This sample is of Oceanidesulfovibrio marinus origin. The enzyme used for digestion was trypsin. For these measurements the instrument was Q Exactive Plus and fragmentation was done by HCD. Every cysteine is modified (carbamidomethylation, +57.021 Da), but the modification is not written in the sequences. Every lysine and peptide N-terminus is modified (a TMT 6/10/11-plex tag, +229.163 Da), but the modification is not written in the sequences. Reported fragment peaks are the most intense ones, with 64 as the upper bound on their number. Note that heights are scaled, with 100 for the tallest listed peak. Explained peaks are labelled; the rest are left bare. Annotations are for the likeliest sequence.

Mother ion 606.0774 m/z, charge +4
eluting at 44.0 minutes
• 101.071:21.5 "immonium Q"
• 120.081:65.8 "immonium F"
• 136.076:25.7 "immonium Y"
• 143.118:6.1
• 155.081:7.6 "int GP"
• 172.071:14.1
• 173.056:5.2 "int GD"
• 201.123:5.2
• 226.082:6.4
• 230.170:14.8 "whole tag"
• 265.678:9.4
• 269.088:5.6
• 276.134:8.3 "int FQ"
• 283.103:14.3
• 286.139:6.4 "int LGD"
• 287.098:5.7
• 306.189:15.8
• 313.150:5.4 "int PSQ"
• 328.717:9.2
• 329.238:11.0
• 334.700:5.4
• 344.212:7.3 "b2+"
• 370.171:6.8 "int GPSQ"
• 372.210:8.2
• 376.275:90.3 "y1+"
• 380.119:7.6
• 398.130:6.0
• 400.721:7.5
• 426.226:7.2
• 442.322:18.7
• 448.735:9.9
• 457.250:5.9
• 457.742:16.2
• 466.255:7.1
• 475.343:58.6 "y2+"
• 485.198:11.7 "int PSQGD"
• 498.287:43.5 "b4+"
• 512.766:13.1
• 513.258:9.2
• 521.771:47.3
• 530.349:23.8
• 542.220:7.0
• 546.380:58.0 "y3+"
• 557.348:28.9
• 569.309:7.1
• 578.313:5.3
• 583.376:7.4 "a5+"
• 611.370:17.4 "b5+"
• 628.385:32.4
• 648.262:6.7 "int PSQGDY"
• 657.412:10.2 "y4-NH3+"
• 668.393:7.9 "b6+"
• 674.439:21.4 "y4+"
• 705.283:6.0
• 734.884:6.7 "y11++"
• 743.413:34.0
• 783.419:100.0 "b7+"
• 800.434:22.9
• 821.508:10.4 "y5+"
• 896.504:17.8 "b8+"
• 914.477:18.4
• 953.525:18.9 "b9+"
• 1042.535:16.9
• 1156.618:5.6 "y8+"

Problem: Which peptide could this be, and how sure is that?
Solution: GGPGLGDIGPSQGDYFQAVK (0.99)

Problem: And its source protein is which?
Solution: 3-methyl-2-oxobutanoate dehydrogenase subunit VorB (vorB, A0A6P1ZL90), residues 113 to 132.